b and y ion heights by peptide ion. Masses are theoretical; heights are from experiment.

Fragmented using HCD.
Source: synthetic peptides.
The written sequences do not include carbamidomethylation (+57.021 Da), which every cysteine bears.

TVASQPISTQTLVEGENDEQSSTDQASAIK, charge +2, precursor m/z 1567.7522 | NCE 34
201.1234 = 999 <b2>
1007.5004 = 584 <y10>
418.2660 = 548 <y4>
920.4683 = 499 <y9>
272.1605 = 464 <b3>
617.3617 = 416 <y6>
732.3887 = 408 <y7>
1264.6016 = 341 <y12>
359.1925 = 336 <b4>
1679.7355 = 330 <y16>
1808.7781 = 296 <y17>
833.4363 = 293 <y8>
584.3038 = 285 <b6>
1135.5590 = 277 <y11>
1493.6714 = 266 <y14>
487.2511 = 257 <b5>
489.3031 = 253 <y5>
1379.6285 = 242 <y13>
147.1128 = 205 <y1>
331.2340 = 195 <y3>

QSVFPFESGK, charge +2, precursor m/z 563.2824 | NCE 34
664.3301 = 999 <y6>
811.3985 = 304 <y7>
291.1663 = 273 <y3>
420.2089 = 151 <y4>
332.6687 = 149 <y6^2+>
567.2773 = 144 <y5>
910.4669 = 116 <y8>
216.0979 = 87 <b2>
204.1343 = 82 <y2>
315.1663 = 79 <b3>
147.1128 = 78 <y1>
997.4989 = 61 <y9>
406.2029 = 33 <y7^2+>
979.4520 = 12 <b9>

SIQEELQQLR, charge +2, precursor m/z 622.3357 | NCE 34
201.1234 = 999 <b2>
175.1190 = 525 <y1>
416.2616 = 473 <y3>
915.4894 = 406 <y7>
544.3202 = 386 <y4>
657.4042 = 381 <y5>
458.2245 = 366 <b4>
786.4468 = 285 <y6>
329.1819 = 250 <b3>
288.2030 = 232 <y2>
1043.5480 = 229 <y8>

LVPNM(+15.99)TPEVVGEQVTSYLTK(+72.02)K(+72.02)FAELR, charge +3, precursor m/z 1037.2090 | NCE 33
1136.6310 = 999 <y8>
835.4672 = 779 <y6>
288.2030 = 766 <y2>
635.3511 = 726 <y5>
1249.7151 = 591 <y9>
175.1190 = 588 <y1>
488.2827 = 569 <y4>
417.2456 = 564 <y3>
1035.5834 = 493 <y7>
1600.8582 = 465 <y12>
1499.8104 = 382 <y11>
1412.7784 = 371 <y10>
997.5023 = 273 <b9>
1096.5707 = 246 <b10>
672.3385 = 113 <b6>
213.1598 = 89 <b2>
1699.9265 = 82 <y13>
1410.6934 = 75 <b13>
1282.6348 = 74 <b12>
898.4339 = 72 <b8>
1153.5922 = 63 <b11>
1411.7120 = 62 <b24^2+>
568.8192 = 44 <y8^2+>

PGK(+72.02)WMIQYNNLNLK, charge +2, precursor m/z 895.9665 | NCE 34
355.1976 = 999 <b3>
541.2769 = 311 <b4>
1119.6157 = 289 <y9>
1250.6561 = 277 <y10>
1006.5316 = 274 <y8>
672.3174 = 253 <b5>
878.4730 = 242 <y7>
1436.7355 = 194 <y11>
374.2398 = 182 <y3>
785.4014 = 177 <b6>
147.1128 = 175 <y1>
715.4097 = 156 <y6>
260.1969 = 111 <y2>
913.4600 = 102 <b7>
601.3668 = 81 <y5>
487.3239 = 71 <y4>
155.0815 = 69 <b2>
1693.8730 = 66 <y13>
1076.5233 = 52 <b8>
1304.6093 = 51 <b10>
560.3115 = 45 <y9^2+>

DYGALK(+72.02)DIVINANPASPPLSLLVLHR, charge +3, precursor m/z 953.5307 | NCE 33
1144.7201 = 999 <y10>
572.8637 = 578 <y10^2+>
1399.8420 = 512 <y13>
336.1190 = 450 <b3>
1231.7521 = 411 <y11>
1047.6674 = 299 <y9>
407.1561 = 278 <b4>
279.0975 = 177 <b2>
524.3303 = 154 <y4>
524.3373 = 154 <y9^2+>
520.2402 = 128 <b5>
837.5305 = 124 <y7>
425.2619 = 123 <y3>
1047.5356 = 123 <b9>
175.1190 = 113 <y1>
720.3563 = 107 <b6>
948.4673 = 102 <b8>
1302.7892 = 99 <y12>
1513.8849 = 98 <y14>
312.1779 = 93 <y2>
637.4144 = 88 <y5>
835.3832 = 81 <b7>
700.4246 = 72 <y13^2+>
950.6146 = 63 <y8>
1160.6198 = 50 <b10>
1698.9650 = 49 <y16>
750.4985 = 47 <y6>
1345.6998 = 40 <b12>
1584.9220 = 39 <y15>
616.3797 = 37 <y11^2+>
1812.0491 = 24 <y17>
956.0624 = 14 <y18^2+>
1070.1179 = 13 <y20^2+>
1217.6650 = 11 <b23^2+>
524.2715 = 9 <b9^2+>
1170.1759 = 9 <y21^2+>
792.9647 = 8 <y15^2+>
580.8135 = 7 <b10^2+>

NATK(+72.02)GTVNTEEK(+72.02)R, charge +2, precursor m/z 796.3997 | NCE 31
1105.5483 = 999 <y9>
848.4108 = 429 <y6>
186.0873 = 312 <b2>
1305.6644 = 269 <y10>
1048.5270 = 244 <y8>
947.4792 = 239 <y7>
175.1190 = 222 <y1>
375.2350 = 134 <y2>
734.3679 = 134 <y5>
633.3203 = 108 <y4>
1406.7122 = 106 <y11>
504.2776 = 104 <y3>
287.1350 = 104 <b3>
653.3359 = 95 <y10^2+>
1088.5219 = 91 <b10>
487.2511 = 51 <b4>
544.2725 = 44 <b5>
703.8597 = 34 <y11^2+>
645.3203 = 31 <b6>
709.3439 = 22 <b12^2+>
744.3887 = 15 <b7>
544.7646 = 7 <b10^2+>
959.4792 = 7 <b9>
1477.7493 = 3 <y12>
474.2433 = 1 <y7^2+>
1217.5645 = 1 <b11>

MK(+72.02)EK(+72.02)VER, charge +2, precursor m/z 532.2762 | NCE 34
732.3887 = 999 <y5>
932.5048 = 438 <y6>
603.3461 = 274 <y4>
332.1638 = 168 <b2>
466.7560 = 142 <y6^2+>
175.1190 = 139 <y1>
403.2299 = 124 <y3>
304.1616 = 90 <y2>
461.2065 = 64 <b3>
661.3225 = 24 <b4>
302.1767 = 21 <y4^2+>
331.1649 = 6 <b4^2+>
760.3909 = 6 <b5>
366.6980 = 3 <y5^2+>
889.4335 = 2 <b6>

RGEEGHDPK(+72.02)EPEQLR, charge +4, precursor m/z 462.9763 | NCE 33
391.1648 = 999 <b7^2+>
781.3223 = 986 <b7>
642.3569 = 968 <y5>
416.2616 = 469 <y3>
539.7493 = 412 <b9^2+>
321.6821 = 371 <y5^2+>
545.3042 = 348 <y4>
175.1190 = 240 <y1>
666.2954 = 196 <b6>
604.2706 = 195 <b10^2+>
333.6513 = 150 <b6^2+>
439.6912 = 145 <b8^2+>
288.2030 = 137 <y2>
529.2365 = 133 <b5>
472.2150 = 77 <b4>
771.3995 = 51 <y6>
878.3751 = 48 <b8>
343.1725 = 41 <b3>
1078.4912 = 10 <b9>
652.7969 = 9 <b11^2+>
214.1299 = 7 <b2>
1207.5338 = 5 <b10>
534.7878 = 5 <y8^2+>
971.5156 = 5 <y7>
435.5337 = 5 <b11^3+>
717.3182 = 5 <b12^2+>
403.1828 = 4 <b10^3+>
360.1686 = 3 <b9^3+>

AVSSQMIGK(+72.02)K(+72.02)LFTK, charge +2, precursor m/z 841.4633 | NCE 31
965.5666 = 999 <y7>
171.1128 = 554 <b2>
1078.6506 = 458 <y8>
1209.6912 = 401 <y9>
258.1448 = 357 <b3>
147.1128 = 312 <y1>
395.2289 = 291 <y3>
708.4291 = 291 <y5>
248.1605 = 271 <y2>
508.3130 = 138 <y4>
604.2759 = 114 <b6>
908.5452 = 108 <y6>
1511.8138 = 94 <y12>
717.3600 = 78 <b7>
1337.7498 = 56 <y10>
669.3785 = 37 <y10^2+>
473.2354 = 35 <b5>
605.3492 = 21 <y9^2+>
539.8290 = 14 <y8^2+>

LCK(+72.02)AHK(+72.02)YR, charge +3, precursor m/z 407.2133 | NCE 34
746.3944 = 999 <y5>
338.1823 = 808 <y2>
675.3573 = 688 <y4>
538.2984 = 635 <y3>
175.1190 = 401 <y1>
473.7589 = 216 <y6^2+>
373.7008 = 158 <y5^2+>
946.5105 = 65 <y6>

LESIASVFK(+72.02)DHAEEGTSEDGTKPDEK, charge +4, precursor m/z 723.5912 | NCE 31
243.1339 = 999 <b2>
276.1554 = 505 <y2>
330.1660 = 453 <b3>
488.2351 = 374 <y4>
147.1128 = 351 <y1>
1096.4850 = 346 <y19^2+>
1225.0537 = 332 <y22^2+>
793.3592 = 284 <y21^3+>
1189.5352 = 229 <y21^2+>
774.3992 = 220 <y7>
817.0382 = 212 <y22^3+>
682.3029 = 167 <y18^3+>
1087.9899 = 167 <b20^2+>
922.8927 = 152 <y17^2+>
1146.0192 = 146 <y20^2+>
889.4261 = 140 <y8>
725.6623 = 98 <b20^3+>
764.3485 = 95 <y20^3+>
883.7436 = 90 <y24^3+>
359.1925 = 89 <y6^2+>
731.3257 = 75 <y19^3+>
650.3326 = 69 <b11^2+>
1018.4688 = 66 <y9>
616.3301 = 61 <y5>
1263.5699 = 61 <y12>
603.7779 = 56 <y11^2+>
1022.9507 = 54 <y18^2+>
1105.5007 = 51 <y10>
761.3312 = 34 <y14^2+>
1281.5957 = 34 <y23^2+>
717.3777 = 29 <y6>
206.1149 = 26 <y5^3+>
596.2880 = 24 <b16^3+>
509.7380 = 20 <y9^2+>
1059.4791 = 18 <b19^2+>
796.8497 = 18 <y15^2+>
1592.6923 = 14 <y15>
387.7032 = 13 <y7^2+>
847.4560 = 12 <b8>
1392.6125 = 10 <y13>
632.2886 = 9 <y12^2+>
524.2897 = 8 <b9^2+>
1844.7781 = 8 <y17>
1499.7377 = 8 <b13>
759.3449 = 8 <b21^3+>
865.3792 = 6 <y16^2+>
854.7329 = 4 <y23^3+>